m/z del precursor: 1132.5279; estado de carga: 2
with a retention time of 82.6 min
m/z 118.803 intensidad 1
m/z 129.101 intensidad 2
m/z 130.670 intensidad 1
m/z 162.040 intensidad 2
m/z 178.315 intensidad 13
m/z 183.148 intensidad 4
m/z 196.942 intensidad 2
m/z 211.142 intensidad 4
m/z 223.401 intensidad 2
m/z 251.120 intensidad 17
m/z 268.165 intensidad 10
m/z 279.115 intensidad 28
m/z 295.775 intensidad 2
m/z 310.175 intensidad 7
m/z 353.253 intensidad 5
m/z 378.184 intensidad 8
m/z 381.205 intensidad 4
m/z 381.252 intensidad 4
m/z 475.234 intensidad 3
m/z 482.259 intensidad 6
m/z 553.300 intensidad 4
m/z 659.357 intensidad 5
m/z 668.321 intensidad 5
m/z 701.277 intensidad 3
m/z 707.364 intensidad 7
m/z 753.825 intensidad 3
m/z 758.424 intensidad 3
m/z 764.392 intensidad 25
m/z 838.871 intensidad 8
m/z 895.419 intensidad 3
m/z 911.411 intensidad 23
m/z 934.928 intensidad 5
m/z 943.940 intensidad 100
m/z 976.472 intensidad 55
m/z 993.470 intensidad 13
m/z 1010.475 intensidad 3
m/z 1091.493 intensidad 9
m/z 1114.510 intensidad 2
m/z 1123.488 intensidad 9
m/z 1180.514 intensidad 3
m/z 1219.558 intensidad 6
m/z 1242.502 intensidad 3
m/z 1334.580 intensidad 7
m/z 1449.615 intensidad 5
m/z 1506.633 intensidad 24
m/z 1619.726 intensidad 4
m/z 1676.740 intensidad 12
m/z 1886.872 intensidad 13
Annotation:
  310.175 y2
  482.259 y4
  707.364 y6
  764.392 y7
  976.472 y9
  1091.493 y10
  1219.558 y11
  1334.580 y12
  1449.615 y13
  1506.633 y14
  753.825 y14²⁺
  1619.726 y15
  1676.740 y16
  838.871 y16²⁺
  895.419 y17²⁺
  1886.872 y18
  943.940 y18²⁺
  993.470 y19²⁺
  279.115 b2
  378.184 b3
  475.234 b4
  758.424 b7
  129.101 y1-H2O
  934.928 y18-H2O²⁺
  251.120 a2
  183.148 int PL-CO
  211.142 int PL
  268.165 int PLG
  381.252 int PLGL
  553.300 int PLGLGD
Top candidate: MFVPLGLGDDQDPDGPQTAYK
Match confidence: 99%
Mods: none | Formula: C100H150N24O34S | Theoretical neutral mass: 2263.0467 Da | Matched intensity: 82% | Bond coverage: 15 of 20 | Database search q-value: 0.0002 | Residues whose order the peaks leave open: M1-F2, P13-D14, P16-Q17, T18-A19, Y20-K21

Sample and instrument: Species listed for the study: Yarrowia lipolytica and Rhodotorula toruloides. Conditions of this sample: strain: IFO0880; material: cells; method: label-free data-dependent acquisition, Orbitrap Fusion Lumos. The protein sample was treated with trypsin for digestion. MS/MS fragmentation: HCD.